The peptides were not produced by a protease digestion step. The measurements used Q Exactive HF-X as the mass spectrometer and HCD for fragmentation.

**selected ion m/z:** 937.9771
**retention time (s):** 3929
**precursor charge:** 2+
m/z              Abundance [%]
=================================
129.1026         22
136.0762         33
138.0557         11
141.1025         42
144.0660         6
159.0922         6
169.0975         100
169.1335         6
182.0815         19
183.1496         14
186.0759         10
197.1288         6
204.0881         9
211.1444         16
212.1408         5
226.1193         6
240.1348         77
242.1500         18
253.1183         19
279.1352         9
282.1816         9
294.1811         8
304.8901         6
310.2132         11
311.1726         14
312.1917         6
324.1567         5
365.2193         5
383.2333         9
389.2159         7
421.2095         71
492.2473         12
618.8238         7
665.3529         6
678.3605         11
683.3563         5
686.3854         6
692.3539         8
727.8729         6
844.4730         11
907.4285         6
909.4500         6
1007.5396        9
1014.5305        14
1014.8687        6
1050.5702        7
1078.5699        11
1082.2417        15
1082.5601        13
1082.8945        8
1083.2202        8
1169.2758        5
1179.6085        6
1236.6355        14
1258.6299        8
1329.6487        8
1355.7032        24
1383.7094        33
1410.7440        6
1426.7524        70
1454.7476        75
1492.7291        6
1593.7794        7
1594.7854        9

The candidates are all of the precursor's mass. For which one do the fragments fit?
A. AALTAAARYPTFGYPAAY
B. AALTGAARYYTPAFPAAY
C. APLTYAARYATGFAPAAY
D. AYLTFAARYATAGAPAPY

C

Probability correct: 0.99
Fragment matches: 182.0815 -> y1 +Y, 253.1183 -> y2 +A, 324.1567 -> y3 +A, 421.2095 -> y4 +P, 492.2473 -> y5 +A, 1258.6299 -> y12, 1329.6487 -> y13 +A, 1492.7291 -> y14 +Y, 1593.7794 -> y15 +T, 169.0975 -> b2 +AP, 282.1816 -> b3 +L, 383.2333 -> b4 +T, 844.4730 -> b8, 1007.5396 -> b9 +Y, 1078.5699 -> b10 +A, 1179.6085 -> b11 +T, 1236.6355 -> b12 +G, 618.8238 -> b12^2, 1383.7094 -> b13 +F, 692.3539 -> b13^2, 1454.7476 -> b14 +A, 727.8729 -> b14^2, 365.2193 -> b4-H2O, 683.3563 -> b13-H2O^2, 141.1025 -> a2, 1050.5702 -> a10, 1426.7524 -> a14, 183.1496 -> internal PL-CO, 211.1444 -> internal PL, 240.1348 -> internal APA, 294.1811 -> internal PLT-H2O, 311.1726 -> internal APAA, 312.1917 -> internal PLT, 136.0762 -> immonium Y, 1594.7854 -> y15 M+1